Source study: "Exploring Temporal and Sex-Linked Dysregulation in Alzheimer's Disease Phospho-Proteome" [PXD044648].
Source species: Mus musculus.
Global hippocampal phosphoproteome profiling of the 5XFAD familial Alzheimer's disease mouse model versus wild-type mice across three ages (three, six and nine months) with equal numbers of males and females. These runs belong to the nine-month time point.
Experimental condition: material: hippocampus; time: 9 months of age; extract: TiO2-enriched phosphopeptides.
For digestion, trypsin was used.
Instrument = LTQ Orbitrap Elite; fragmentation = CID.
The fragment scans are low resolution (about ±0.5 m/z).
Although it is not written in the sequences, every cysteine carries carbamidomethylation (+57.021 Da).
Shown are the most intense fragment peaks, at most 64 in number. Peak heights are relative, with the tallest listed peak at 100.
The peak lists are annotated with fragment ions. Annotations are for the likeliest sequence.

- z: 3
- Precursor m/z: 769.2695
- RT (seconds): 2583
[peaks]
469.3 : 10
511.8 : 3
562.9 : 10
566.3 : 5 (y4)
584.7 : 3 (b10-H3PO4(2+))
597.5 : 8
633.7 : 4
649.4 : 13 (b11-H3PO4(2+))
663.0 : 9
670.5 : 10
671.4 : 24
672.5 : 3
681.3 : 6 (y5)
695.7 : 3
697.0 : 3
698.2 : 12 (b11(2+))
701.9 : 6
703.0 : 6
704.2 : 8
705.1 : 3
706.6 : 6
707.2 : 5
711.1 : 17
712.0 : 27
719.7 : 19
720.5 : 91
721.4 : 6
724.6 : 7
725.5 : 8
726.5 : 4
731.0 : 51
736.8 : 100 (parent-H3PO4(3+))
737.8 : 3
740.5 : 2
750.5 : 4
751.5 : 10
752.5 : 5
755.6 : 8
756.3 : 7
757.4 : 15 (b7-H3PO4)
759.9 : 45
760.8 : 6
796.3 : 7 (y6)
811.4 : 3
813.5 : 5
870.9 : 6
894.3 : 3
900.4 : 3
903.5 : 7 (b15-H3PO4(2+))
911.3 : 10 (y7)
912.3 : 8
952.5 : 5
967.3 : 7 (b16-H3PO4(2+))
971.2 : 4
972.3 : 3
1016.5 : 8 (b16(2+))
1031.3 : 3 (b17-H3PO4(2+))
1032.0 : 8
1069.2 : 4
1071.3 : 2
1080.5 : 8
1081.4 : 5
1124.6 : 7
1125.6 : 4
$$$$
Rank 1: KS[Phospho]LDSDES[Phospho]EDEDDDYQQK
Est. probability: 55%
Next best: KSLDS[Phospho]DES[Phospho]EDEDDDYQQK, probability 35%; KS[Phospho]LDS[Phospho]DESEDEDDDYQQK, probability 5%
Organism: Mus musculus | Precursor neutral mass: 2304.787 Da